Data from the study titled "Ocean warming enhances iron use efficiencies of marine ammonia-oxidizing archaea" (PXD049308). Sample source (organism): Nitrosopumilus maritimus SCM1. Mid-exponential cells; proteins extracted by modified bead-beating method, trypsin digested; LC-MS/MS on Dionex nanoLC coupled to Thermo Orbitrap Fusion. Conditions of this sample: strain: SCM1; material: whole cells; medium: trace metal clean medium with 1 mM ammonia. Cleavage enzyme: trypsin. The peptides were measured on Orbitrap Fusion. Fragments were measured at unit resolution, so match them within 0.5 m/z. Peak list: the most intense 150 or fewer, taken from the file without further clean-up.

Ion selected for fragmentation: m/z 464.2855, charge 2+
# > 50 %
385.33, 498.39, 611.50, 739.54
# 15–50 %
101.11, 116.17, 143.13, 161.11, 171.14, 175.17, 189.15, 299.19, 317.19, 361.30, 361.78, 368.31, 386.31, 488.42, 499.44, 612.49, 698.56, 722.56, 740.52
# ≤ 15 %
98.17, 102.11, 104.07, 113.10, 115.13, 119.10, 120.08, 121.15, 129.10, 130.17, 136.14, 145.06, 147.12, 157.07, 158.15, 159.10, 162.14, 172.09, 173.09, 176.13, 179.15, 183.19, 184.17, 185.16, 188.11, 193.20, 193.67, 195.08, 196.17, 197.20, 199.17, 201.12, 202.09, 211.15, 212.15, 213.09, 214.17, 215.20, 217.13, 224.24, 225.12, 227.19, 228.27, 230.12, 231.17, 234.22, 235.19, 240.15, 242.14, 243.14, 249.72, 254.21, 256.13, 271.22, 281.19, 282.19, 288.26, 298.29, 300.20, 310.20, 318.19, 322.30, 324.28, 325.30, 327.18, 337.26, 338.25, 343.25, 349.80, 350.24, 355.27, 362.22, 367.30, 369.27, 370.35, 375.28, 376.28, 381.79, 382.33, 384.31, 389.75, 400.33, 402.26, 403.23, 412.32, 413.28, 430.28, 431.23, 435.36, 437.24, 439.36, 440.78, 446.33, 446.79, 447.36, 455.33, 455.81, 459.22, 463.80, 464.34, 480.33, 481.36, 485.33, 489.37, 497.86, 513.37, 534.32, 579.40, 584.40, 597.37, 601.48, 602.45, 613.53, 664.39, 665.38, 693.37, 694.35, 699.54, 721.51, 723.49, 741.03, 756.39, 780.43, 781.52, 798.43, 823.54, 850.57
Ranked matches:
- STQILPLR | 0.99
Calculated mass: 926.5549 Da
Error: +1.6 ppm
Share of listed intensity explained: 53%
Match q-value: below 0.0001
Protein's organism: Nitrosopumilus maritimus
Observed mass: 926.556 Da
Order not fixed by the main ion series: S1-T2
Marked peaks:
ion	m/z
y1-NH3	158.15
a2	161.11
b2-H2O	171.14
y1	175.17
b2	189.15
y2-NH3	271.22
y2	288.26
b3-H2O	299.19
b3	317.19
y3-H2O	367.30
y3-NH3	368.31
y3-NH3 13C	369.27
y3	385.33
y3 13C	386.31
b4-H2O	412.32
b4	430.28
b4 13C	431.23
y4-NH3	481.36
y4	498.39
y4 13C	499.44
y5	611.50
y5 13C	612.49
y6-NH3	722.56
y6-NH3 13C	723.49
y6	739.54
y6 13C	740.52